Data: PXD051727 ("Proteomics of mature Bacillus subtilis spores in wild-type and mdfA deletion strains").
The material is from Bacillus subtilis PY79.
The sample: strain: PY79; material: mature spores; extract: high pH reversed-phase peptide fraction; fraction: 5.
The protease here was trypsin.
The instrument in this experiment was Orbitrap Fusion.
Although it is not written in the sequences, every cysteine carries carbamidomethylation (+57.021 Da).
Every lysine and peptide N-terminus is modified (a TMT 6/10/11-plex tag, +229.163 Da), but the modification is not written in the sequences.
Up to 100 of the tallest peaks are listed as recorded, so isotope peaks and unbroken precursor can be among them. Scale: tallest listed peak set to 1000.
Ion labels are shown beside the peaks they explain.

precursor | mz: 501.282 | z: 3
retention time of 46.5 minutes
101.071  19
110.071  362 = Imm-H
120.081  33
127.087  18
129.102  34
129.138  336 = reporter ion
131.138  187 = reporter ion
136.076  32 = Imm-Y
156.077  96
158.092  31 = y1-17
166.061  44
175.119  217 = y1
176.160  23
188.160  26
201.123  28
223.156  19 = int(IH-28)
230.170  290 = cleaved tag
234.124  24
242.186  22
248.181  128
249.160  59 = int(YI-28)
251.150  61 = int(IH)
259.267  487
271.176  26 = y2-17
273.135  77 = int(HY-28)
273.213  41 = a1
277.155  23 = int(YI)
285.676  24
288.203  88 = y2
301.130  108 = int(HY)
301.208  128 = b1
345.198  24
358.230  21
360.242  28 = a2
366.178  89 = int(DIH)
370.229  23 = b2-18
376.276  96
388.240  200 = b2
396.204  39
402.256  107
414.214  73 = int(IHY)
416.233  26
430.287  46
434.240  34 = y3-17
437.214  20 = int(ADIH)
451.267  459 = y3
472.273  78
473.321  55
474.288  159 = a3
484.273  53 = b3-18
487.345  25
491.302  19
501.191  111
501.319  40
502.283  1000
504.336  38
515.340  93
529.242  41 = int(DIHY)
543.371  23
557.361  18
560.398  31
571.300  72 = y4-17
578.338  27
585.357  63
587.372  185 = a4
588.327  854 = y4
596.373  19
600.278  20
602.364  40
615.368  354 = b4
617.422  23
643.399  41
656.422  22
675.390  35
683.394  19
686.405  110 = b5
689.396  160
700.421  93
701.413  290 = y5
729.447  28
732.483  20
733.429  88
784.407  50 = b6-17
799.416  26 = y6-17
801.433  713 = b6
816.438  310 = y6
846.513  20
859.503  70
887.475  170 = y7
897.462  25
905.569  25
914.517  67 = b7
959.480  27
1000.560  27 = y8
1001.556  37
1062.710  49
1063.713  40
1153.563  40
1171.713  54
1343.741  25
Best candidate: ASNLADIHYIR
Posterior probability: 99%
Alternatives: nothing close
Modified residues: only the fixed ones | Calculated monoisotopic mass: 1500.8252 Da | Explained intensity: 62% | Cleavages seen: 10 of 10 | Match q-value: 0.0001 | Protein: UTP--glucose-1-phosphate uridylyltransferase (gtaB, Q05852) | Organism: Bacillus subtilis